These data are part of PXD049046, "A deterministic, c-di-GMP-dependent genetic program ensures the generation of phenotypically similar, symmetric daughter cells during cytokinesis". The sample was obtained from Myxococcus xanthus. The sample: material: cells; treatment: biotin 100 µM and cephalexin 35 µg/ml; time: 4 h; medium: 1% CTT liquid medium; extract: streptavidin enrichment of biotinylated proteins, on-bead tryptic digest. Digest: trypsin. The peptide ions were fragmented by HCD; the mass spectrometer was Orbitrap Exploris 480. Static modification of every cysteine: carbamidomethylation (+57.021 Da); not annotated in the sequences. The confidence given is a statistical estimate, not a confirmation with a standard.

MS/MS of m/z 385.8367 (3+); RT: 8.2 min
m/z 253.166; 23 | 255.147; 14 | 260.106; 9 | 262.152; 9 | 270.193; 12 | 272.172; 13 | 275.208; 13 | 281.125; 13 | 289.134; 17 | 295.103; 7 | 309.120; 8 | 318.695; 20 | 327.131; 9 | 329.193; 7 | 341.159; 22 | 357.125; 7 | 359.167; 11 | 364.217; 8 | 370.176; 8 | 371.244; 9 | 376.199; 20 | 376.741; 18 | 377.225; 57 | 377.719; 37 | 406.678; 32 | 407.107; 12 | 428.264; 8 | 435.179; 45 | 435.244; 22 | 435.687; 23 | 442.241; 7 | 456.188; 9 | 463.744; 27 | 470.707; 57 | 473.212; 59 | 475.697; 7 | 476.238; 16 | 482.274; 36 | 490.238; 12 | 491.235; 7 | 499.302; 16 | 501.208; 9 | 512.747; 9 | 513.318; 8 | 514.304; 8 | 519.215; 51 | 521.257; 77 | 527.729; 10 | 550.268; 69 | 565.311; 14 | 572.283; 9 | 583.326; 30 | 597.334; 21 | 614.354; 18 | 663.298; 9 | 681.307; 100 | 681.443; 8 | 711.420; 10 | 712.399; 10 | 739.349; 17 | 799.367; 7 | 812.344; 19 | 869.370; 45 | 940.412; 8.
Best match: TNAGMMDCKK
Conf.: secure
Lower-ranked matches: -
PTMs: only the fixed ones
Error: +0.0 ppm
Share of listed intensity explained: 37%
Cleavages seen: 8 of 9
Protein: Elongation factor Ts (tsf, Q1D1I0)
Protein's organism: Myxococcus xanthus
Assigned peaks:
y2 275.21
y3 435.24
y4 550.27
y5 681.31
y5++ 341.16
y6 812.34
y6++ 406.68
y7 869.37
y8 940.41
y8++ 470.71
y9++ 527.73
y5-H2O 663.30
y9-NH3++ 519.22
b4-NH3 327.13
internal AGM 260.11
internal MDC 407.11